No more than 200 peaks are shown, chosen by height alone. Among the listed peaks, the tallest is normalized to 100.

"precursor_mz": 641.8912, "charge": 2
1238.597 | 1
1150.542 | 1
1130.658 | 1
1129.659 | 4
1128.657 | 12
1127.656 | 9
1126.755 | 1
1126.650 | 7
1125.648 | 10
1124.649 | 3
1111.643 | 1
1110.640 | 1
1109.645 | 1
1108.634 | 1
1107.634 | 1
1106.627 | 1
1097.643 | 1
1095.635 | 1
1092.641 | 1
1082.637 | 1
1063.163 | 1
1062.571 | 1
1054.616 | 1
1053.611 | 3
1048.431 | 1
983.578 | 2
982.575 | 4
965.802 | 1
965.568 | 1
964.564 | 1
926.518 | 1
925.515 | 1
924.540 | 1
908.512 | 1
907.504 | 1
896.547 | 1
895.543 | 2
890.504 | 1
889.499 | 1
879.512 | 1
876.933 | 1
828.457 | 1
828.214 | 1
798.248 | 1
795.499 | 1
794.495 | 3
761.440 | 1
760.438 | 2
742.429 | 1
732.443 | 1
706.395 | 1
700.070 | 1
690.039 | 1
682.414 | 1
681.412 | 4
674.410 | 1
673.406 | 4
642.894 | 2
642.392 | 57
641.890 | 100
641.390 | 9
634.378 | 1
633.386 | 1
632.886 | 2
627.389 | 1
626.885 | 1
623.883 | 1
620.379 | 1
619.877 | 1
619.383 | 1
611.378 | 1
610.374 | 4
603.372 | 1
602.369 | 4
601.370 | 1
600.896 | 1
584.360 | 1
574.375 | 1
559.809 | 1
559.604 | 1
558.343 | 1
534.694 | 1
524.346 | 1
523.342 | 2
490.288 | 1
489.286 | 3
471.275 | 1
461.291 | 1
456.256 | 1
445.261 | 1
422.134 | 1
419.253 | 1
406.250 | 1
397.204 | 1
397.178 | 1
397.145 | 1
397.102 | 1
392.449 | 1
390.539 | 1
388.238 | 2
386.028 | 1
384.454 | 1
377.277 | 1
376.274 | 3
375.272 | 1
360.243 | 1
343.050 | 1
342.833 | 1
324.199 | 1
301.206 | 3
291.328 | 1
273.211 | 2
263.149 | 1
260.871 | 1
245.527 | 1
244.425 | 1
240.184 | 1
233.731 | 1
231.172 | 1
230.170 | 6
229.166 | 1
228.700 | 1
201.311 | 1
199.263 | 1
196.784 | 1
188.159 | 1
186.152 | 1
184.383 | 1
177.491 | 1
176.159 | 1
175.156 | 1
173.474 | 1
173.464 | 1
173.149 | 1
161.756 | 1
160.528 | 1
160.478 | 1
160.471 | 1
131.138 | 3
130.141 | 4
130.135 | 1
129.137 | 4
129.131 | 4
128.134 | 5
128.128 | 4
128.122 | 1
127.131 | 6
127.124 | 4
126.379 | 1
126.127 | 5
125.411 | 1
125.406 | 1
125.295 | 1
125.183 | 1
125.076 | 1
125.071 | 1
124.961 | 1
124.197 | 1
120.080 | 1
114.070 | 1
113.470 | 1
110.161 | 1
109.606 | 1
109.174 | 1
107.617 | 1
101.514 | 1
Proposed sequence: [+229.1629]-ASTLASFK[+229.1629], 99%
Calculated monoisotopic mass: 1281.7698 Da | Protein: L-glutamate gamma-semialdehyde dehydrogenase (CTHT_0060010, G0SEX2) | Protein's organism: Chaetomium thermophilum | Stretches of unproven order: none
Peak labels:
y1 +K[+229.1629] 376.274
y2 +F 523.342
y3 +S 610.374
y4 +A 681.412
y5 +L 794.495
y6 +T 895.543
y7 +S 982.575
b1 +[+229.1629]-A 301.206
b2 +S 388.238
b3 +T 489.286
b4 +L 602.369
b5 +A 673.406
b6 +S 760.438
b7 +F 907.504
y7-H2O 964.564
b3-H2O 471.275
b4-H2O 584.360
b6-H2O 742.429
b7-H2O 889.499
a1 273.211
a2 360.243
a3 461.291
a4 574.375
a6 732.443
a7 879.512
parent-H2O^2+ 632.886
parent^2+ 641.890
imm. F 120.080
tag ion 230.170
reporter 126.127
reporter 127.124
reporter 127.131
reporter 128.122
reporter 128.128
reporter 128.134
reporter 129.131
reporter 129.137
reporter 130.135
reporter 130.141
reporter 131.138
tag ion isotope 231.172
y1 isotope 377.277
b3 isotope 490.288
y2 isotope 524.346
b4 isotope 603.372
y3 isotope 611.378
parent-H2O^2+ isotope 633.386
parent^2+ isotope 642.392
parent^2+ 2nd isotope 642.894
b5 isotope 674.410
y4 isotope 682.414
b6 isotope 761.440
y5 isotope 795.499
b7-H2O isotope 890.504
y6 isotope 896.547
b7 isotope 908.512
y7-H2O isotope 965.568
y7 isotope 983.578

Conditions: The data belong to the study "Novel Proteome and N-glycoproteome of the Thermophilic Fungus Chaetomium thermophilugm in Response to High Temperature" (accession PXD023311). The biological material was derived from Thermochaetoides thermophila. Experimental condition: strain: CGMCC 3.17990; material: mycelium; medium: CCM medium; time: 3 days growth; temperature: 30, 50 and 55 °C mixed in one TMT set; fraction: 6. Proteolytic enzyme: trypsin. Spectra were acquired by HCD fragmentation; the instrument was Q Exactive Plus.